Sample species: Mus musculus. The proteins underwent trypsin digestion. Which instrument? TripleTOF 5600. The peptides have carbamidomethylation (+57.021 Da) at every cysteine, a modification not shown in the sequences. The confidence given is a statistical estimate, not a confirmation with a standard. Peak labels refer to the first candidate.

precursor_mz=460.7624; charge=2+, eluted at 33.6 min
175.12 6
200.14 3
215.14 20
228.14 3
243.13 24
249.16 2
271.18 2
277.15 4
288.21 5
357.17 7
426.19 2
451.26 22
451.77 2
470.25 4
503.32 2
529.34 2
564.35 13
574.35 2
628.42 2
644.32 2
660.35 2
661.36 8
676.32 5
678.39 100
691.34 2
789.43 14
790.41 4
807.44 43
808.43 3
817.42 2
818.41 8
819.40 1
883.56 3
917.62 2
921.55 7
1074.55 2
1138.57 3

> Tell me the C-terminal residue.
Arginine, R.

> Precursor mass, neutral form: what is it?
919.510 Da [(m/z − 1.00728) × 2].

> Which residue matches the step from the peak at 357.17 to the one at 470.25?
That is a gap of 113.08, so it matches leucine or isoleucine (L/I) (residue mass 113.08).

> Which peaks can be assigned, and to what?
678.39 y5; 807.44 y6; 243.13 b2; 451.26 y3; 215.14 a2; 789.43 y6-H2O; 564.35 y4; 661.36 y5-NH3; 357.17 b3; 175.12 y1; 288.21 y2; 470.25 b4; 277.15 internal-IY; 790.41 y6-NH3

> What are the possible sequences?
IENIYLR
Probability: 0.99

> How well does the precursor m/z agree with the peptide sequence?
Using the theoretical m/z of 460.7636, one obtains an error of -2.7 ppm.